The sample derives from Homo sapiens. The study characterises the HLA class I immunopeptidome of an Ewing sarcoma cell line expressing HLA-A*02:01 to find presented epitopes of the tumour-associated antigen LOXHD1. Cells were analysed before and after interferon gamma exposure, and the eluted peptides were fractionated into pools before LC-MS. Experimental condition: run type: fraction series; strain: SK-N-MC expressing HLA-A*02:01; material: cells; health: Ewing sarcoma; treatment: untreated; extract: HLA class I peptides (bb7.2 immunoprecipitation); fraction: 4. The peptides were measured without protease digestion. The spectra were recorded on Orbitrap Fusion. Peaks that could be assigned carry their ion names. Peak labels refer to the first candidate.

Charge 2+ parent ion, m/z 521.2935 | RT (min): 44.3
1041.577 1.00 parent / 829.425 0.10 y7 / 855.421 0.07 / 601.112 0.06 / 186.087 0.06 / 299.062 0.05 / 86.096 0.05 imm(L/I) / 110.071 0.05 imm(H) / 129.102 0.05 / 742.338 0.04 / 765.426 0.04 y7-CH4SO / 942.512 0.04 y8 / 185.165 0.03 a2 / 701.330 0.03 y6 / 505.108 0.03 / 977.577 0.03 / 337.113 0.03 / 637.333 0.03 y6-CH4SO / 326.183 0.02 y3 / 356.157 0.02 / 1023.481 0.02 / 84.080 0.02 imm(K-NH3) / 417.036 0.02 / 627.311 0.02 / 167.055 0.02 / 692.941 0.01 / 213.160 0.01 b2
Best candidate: VLKDLM[Oxidation]HGL - 0.99
Modifications: oxidation on M6
Monoisotopic mass: 1040.5689 Da
Cleavages seen: 4 of 8
Order not fixed by the main ion series: D4-M6, H7-L9